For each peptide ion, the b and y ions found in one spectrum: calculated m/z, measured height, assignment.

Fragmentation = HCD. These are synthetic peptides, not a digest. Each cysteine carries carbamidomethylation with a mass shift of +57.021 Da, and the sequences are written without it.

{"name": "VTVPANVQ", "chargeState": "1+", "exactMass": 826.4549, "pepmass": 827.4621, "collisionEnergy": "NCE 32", "productMz": [147.076,246.145,360.188,431.225,528.278,582.325,627.346,681.393], "ab": [11,7,5,5,100,8,5,8], "ann": ["y(1)+","y(2)+","y(3)+","y(4)+","y(5)+","b(6)+","y(6)+","b(7)+"]}

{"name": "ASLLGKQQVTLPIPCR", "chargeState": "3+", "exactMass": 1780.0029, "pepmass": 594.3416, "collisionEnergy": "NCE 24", "productMz": [272.160,321.673,378.215,385.245,413.743,432.202,463.277,513.801,545.286,570.343,642.339,698.890,755.423,811.974,826.478,856.471,925.547,1026.594,1139.678], "ab": [3,19,4,5,5,13,5,14,2,3,100,10,17,2,7,13,4,6,6], "ann": ["b(3)+","y(5)++","y(6)++","b(4)+","b(8)++","y(3)+","b(9)++","b(10)++","y(4)+","b(11)++","y(5)+","y(12)++","y(6)+","y(14)++","b(8)+","y(7)+","b(9)+","b(10)+","b(11)+"]}

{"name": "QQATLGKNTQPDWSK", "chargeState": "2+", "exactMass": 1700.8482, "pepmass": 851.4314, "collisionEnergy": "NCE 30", "productMz": [147.113,234.145,257.124,328.162,420.224,421.230,429.209,535.251,542.293,580.788,632.304,637.330,687.854,723.373,760.362,778.379,787.402,861.410,942.500,975.453,1070.559,1103.548,1160.569,1273.654,1282.639,1374.701,1445.738], "ab": [7,26,22,11,39,6,7,6,2,6,100,6,9,19,6,6,11,11,7,26,15,9,54,22,7,20,26], "ann": ["y(1)+","y(2)+","b(2)+","b(3)+","y(3)+","b(8)++","b(4)+","y(4)+","b(5)+","y(10)++","y(5)+","y(11)++","y(12)++","y(13)++","y(6)+","b(14)++","y(14)++","y(7)+","b(9)+","y(8)+","b(10)+","y(9)+","y(10)+","y(11)+","b(12)+","y(12)+","y(13)+"]}

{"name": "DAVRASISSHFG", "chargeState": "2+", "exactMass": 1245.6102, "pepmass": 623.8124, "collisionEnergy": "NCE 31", "productMz": [187.071,223.108,286.140,360.167,442.241,447.199,481.246,512.762,534.231,586.296,600.310,647.315,713.394,734.347,800.426,805.384,887.458,961.485,1024.517], "ab": [3,18,2,21,3,5,2,100,6,44,5,2,11,2,15,3,96,2,17], "ann": ["b(2)+","y(2)+","b(3)+","y(3)+","b(4)+","y(4)+","y(9)++","b(10)++","y(5)+","b(11)++","b(6)+","y(6)+","b(7)+","y(7)+","b(8)+","y(8)+","b(9)+","y(9)+","b(10)+"]}

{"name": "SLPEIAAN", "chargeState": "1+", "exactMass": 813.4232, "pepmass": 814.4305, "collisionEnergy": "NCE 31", "productMz": [133.061,201.123,204.098,275.135,298.176,388.219,427.219,540.303,611.340,614.314], "ab": [12,12,25,8,11,31,66,26,14,100], "ann": ["y(1)+","b(2)+","y(2)+","y(3)+","b(3)+","y(4)+","b(4)+","b(5)+","b(6)+","y(6)+"]}

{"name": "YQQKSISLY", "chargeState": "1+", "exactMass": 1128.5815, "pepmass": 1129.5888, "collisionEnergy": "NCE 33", "productMz": [292.129,295.165,382.197,420.188,548.283,635.315,710.408,748.399,835.431,838.467,948.515,966.525], "ab": [100,2,2,67,26,75,34,38,20,12,19,4], "ann": ["b(2)+","y(2)+","y(3)+","b(3)+","b(4)+","b(5)+","y(6)+","b(6)+","b(7)+","y(7)+","b(8)+","y(8)+"]}

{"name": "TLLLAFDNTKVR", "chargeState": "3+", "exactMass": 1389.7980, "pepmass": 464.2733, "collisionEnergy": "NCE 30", "productMz": [175.119,215.139,274.187,309.190,328.223,366.704,402.282,440.238,475.756,503.330,532.298,588.840,617.373,732.400,879.468,950.505,1063.589], "ab": [15,70,9,3,9,10,7,53,100,8,68,43,25,42,47,73,10], "ann": ["y(1)+","b(2)+","y(2)+","y(5)++","b(3)+","y(6)++","y(3)+","y(7)++","y(8)++","y(4)+","y(9)++","y(10)++","y(5)+","y(6)+","y(7)+","y(8)+","y(9)+"]}

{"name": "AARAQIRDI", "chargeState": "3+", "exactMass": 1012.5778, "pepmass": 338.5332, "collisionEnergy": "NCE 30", "productMz": [132.102,143.081,150.095,247.129,299.183,403.230,436.259,441.749,471.778,498.278,516.314,644.373,715.410], "ab": [3,3,3,3,12,22,22,6,100,8,18,3,9], "ann": ["y(1)+","b(2)+","b(3)++","y(2)+","b(3)+","y(3)+","y(7)++","b(8)++","y(8)++","b(5)+","y(4)+","y(5)+","y(6)+"]}

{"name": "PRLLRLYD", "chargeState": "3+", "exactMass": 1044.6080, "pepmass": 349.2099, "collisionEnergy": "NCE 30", "productMz": [134.045,254.161,297.108,318.719,367.245,375.261,456.793,474.785,480.329,566.293,679.377,749.514], "ab": [17,9,3,100,4,17,9,3,4,4,1,1], "ann": ["y(1)+","b(2)+","y(2)+","b(5)++","b(3)+","b(6)++","b(7)++","y(7)++","b(4)+","y(4)+","y(5)+","b(6)+"]}

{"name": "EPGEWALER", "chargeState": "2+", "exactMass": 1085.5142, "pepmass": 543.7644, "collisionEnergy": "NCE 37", "productMz": [175.119,227.103,284.124,304.162,337.685,417.246,479.243,488.283,674.362,803.405,860.426,957.479], "ab": [41,1,6,23,1,44,6,100,86,8,43,2], "ann": ["y(1)+","b(2)+","b(3)+","y(2)+","y(5)++","y(3)+","y(8)++","y(4)+","y(5)+","y(6)+","y(7)+","y(8)+"]}

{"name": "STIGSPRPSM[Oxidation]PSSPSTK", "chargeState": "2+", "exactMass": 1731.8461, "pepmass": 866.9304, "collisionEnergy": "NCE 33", "productMz": [147.113,189.087,248.160,302.171,335.193,359.193,432.245,446.225,519.277,606.309,644.322,687.838,699.378,703.362,716.348,772.891,850.398,883.463,1030.499,1034.482,1214.583,1287.636,1301.615,1431.690,1485.700,1586.748], "ab": [17,10,31,3,9,5,100,6,21,2,8,3,15,31,10,11,2,7,27,7,7,7,37,4,4,2], "ann": ["y(1)+","b(2)+","y(2)+","b(3)+","y(3)+","b(4)+","y(4)+","b(5)+","y(5)+","y(6)+","y(12)++","y(13)++","b(7)+","y(7)+","y(14)++","y(15)++","y(8)+","b(9)+","b(10)+","y(10)+","b(12)+","y(12)+","b(13)+","y(14)+","b(15)+","b(16)+"]}

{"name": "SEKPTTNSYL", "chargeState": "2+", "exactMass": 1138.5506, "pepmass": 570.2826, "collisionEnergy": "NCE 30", "productMz": [132.102,217.082,295.165,322.666,345.177,379.688,382.197,423.204,442.230,496.240,504.735,543.277,644.325,758.368,795.388,845.400,923.483,1008.463], "ab": [77,43,92,1,8,14,6,38,2,7,2,11,14,26,13,100,18,20], "ann": ["y(1)+","b(2)+","y(2)+","b(6)++","b(3)+","b(7)++","y(3)+","b(8)++","b(4)+","y(4)+","b(9)++","b(5)+","b(6)+","b(7)+","y(7)+","b(8)+","y(8)+","b(9)+"]}

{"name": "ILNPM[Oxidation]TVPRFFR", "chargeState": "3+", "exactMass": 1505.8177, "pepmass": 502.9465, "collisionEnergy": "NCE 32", "productMz": [175.119,227.175,341.218,361.708,411.243,461.767,535.284,583.811,640.832,697.374,722.410,922.526], "ab": [8,27,5,5,3,6,6,83,100,48,2,1], "ann": ["y(1)+","b(2)+","b(3)+","y(5)++","y(6)++","y(7)++","y(8)++","y(9)++","y(10)++","y(11)++","y(5)+","y(7)+"]}